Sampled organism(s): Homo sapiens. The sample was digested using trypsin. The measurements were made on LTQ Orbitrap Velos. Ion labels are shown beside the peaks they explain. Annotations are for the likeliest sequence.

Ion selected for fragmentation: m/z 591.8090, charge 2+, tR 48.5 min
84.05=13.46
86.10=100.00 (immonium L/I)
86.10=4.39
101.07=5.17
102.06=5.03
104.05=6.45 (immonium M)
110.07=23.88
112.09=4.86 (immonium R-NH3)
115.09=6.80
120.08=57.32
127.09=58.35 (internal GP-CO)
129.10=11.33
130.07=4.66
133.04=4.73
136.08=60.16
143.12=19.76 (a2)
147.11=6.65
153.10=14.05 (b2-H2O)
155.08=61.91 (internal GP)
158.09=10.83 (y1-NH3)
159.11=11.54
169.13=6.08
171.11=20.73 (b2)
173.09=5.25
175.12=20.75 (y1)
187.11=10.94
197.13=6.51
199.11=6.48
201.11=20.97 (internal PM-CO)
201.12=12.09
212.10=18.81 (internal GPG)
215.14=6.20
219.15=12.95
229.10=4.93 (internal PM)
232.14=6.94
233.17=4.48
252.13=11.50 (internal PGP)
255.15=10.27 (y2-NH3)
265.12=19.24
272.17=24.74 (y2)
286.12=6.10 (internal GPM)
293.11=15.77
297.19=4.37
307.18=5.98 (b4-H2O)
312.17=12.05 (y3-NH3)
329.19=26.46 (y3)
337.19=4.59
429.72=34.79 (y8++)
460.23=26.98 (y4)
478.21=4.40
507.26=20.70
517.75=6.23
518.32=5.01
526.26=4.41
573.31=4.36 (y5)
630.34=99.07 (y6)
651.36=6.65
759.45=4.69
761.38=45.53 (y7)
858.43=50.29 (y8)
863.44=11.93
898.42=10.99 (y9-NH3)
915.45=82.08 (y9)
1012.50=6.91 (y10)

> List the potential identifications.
{"LGPGPMGLMGPR": 0.99}

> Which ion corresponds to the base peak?
m/z 86.10 corresponds to immonium L/I, i.e. the immonium ion of leucine or isoleucine.

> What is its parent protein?
Collagen alpha-2(I) chain (COL1A2, P08123), residues 88 to 99.

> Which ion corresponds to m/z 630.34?
The ion y6 accounts for m/z 630.34: the last 6 residues (GLMGPR), charge 1+.